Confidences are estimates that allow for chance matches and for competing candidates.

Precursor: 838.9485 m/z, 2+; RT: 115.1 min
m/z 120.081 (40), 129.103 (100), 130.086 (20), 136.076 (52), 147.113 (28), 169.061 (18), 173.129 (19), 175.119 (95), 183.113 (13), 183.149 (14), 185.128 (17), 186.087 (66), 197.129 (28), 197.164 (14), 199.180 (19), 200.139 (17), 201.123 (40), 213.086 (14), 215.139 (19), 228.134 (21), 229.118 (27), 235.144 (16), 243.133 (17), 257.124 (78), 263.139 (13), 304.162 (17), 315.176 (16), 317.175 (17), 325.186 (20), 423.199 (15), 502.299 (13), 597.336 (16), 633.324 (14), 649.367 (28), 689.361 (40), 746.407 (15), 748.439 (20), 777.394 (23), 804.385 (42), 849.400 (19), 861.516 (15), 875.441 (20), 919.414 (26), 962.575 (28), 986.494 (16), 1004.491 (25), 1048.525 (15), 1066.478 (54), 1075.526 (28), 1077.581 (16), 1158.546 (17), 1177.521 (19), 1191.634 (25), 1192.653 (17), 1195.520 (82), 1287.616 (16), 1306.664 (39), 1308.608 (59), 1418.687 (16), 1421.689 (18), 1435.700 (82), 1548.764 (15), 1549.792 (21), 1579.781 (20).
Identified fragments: [(175.119, "y(1) +R"), (502.299, "y(4) +IVD"), (649.367, "y(5) +F"), (748.439, "y(6) +V"), (861.516, "y(7) +L"), (962.575, "y(8) +T"), (1077.581, "y(9) +D"), (1191.634, "y(10) +N"), (1306.664, "y(11) +D"), (1435.700, "y(12) +E"), (1418.687, "y(12)-NH3"), (120.081, "imm. F")]
Candidate sequences:
#1 KIEDNDTLVFIVDR | 99%
Modifications: none; Chemical formula: C74H121N19O25; Mass error: +2.6 ppm; Intensity explained: 23%; Backbone bonds with an ion: 10 of 13; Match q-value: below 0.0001
Likely also present: EVVEM(+15.99)AEELTVEER/2 at m/z 839.89, with b(2) 229.118, y(2) 304.162, y(5) 633.324, y(6) 746.407, y(7) 875.441, y(8) 1004.491, y(9) 1075.526

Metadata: The origin of the sample is Schistosoma mansoni. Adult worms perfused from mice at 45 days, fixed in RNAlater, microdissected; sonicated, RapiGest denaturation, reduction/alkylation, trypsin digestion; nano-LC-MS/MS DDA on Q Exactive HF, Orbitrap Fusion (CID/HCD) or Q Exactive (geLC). Sample details: material: male posterior third (back end); time: adult, 45 days after mouse infection; sex: male. The digest was prepared with trypsin.